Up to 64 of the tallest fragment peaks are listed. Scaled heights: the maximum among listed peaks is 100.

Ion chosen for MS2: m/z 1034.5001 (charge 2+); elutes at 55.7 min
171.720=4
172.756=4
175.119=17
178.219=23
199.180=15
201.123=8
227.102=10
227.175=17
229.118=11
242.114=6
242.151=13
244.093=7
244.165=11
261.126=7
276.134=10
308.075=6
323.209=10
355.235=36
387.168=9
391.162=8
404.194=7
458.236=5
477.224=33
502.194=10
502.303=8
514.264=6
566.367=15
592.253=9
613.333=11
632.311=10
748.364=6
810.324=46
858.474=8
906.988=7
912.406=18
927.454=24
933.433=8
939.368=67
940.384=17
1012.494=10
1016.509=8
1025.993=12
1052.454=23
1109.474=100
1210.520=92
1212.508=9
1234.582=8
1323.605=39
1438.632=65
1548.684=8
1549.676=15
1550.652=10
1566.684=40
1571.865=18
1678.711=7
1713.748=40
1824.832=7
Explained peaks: 175.12 = y1; 199.18 = a2; 201.12 = internal DL-CO; 227.18 = b2; 229.12 = internal DL; 242.15 = internal LQ; 244.09 = internal QD; 276.13 = internal QF; 355.24 = b3; 391.16 = internal FQD; 404.19 = internal QFQ; 477.22 = y3; 502.30 = b4; 592.25 = y4; 613.33 = b5-NH3; 810.32 = y6; 858.47 = b7; 912.41 = y15-H2O++; 939.37 = y7; 1025.99 = precursor-NH3++; 1052.45 = y8; 1109.47 = y9; 1210.52 = y10; 1323.61 = y11; 1438.63 = y12; 1548.68 = y13-H2O; 1549.68 = y13-NH3; 1566.68 = y13; 1713.75 = y14
Interpretation: LLQFQDLTGIESMDQC[Propionamide]R
Posterior probability: 75%
Alternative assignments: other [25%]
Neutral mass: 2066.986 Da

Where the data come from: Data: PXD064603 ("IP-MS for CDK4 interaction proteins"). The biological source of the sample is Homo sapiens. Sample conditions: strain: HEK-293T; material: cells; genotype: Flag-CDK4 overexpression; treatment: anti-Flag immunoprecipitation; time: 48 h after transfection; extract: Flag M2-agarose pull-down, SDS-PAGE. Cleaved with trypsin. Instrument used: Orbitrap Fusion Lumos. Fragmentation used: HCD.